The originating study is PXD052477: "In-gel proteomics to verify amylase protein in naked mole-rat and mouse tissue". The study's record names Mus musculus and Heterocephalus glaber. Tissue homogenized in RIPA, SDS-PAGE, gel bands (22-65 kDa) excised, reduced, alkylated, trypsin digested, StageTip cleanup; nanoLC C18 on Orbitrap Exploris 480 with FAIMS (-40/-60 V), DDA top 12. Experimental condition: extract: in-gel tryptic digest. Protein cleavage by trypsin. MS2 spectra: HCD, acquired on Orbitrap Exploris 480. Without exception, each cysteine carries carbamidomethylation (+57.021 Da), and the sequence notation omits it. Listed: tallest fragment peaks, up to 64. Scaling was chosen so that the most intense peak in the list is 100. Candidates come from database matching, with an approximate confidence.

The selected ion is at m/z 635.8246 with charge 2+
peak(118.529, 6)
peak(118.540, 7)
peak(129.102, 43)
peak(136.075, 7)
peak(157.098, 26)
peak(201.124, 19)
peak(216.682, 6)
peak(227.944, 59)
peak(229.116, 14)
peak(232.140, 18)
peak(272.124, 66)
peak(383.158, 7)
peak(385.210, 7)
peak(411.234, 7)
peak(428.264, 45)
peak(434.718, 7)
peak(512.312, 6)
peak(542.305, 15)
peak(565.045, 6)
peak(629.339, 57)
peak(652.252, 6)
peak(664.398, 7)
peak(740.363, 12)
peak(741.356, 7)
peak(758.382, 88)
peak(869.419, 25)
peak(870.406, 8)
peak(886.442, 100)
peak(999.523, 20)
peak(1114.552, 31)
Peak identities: 129.102 = a2; 157.098 = b2; 232.140 = y2; 272.124 = b3; 385.210 = b4; 411.234 = y4-NH3; 428.264 = y4; 434.718 = y8-H2O^2; 542.305 = y5; 629.339 = y6; 740.363 = y7-H2O; 741.356 = y7-NH3; 758.382 = y7; 869.419 = y8-NH3; 886.442 = y8; 999.523 = y9; 1114.552 = y10
Candidate: GVDLQESNPVGR
Confidence: 0.99
Also possible: n/a
Mods: none
Theoretical neutral mass: 1269.6313 Da
Precursor error: +2.6 ppm
Matched intensity: 78%
Bonds covered: 8 of 11
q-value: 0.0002
Residues the ladder does not order: G1-V2, P9-V10, G11-R12